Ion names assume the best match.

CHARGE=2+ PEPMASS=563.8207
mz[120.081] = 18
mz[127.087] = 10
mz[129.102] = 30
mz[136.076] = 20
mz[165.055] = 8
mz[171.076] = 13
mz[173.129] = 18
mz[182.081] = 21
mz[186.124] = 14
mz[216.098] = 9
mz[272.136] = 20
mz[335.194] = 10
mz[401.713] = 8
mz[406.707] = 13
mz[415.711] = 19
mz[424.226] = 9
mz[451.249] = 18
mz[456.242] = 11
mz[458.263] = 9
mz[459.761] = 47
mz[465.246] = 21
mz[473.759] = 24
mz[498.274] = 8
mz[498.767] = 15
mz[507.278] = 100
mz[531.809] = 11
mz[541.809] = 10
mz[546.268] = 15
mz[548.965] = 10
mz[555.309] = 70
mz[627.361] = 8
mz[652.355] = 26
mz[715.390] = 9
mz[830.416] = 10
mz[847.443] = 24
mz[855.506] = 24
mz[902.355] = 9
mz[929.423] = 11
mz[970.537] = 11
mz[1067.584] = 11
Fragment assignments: {"458.263": "y4", "855.506": "y7", "970.537": "y8", "272.136": "b2", "335.194": "b5²⁺", "498.274": "b8²⁺", "652.355": "b5-NH3", "555.309": "parent-NH3²⁺"}
Likeliest peptide: RDQLRPTQL, probability 0.99
Mods: none | Elemental formula: C47H83N17O15 | Monoisotopic mass: 1125.6255 Da | Mass error: +1.2 ppm | Intensity explained: 24% | Bond coverage: 4 of 8 | Source protein: Myoferlin (MYOF, Q9NZM1) | Precursor neutral mass: 1125.627 Da | Stretches of unproven order: Q3-R5, P6-Q8

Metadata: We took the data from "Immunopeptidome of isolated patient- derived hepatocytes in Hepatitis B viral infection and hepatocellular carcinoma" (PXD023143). The sample was obtained from Homo sapiens. Sample conditions: extract: HLA-I bound peptides (immunoprecipitation). The samples were not digested with a protease. Run on Orbitrap Fusion Lumos, fragmented with HCD.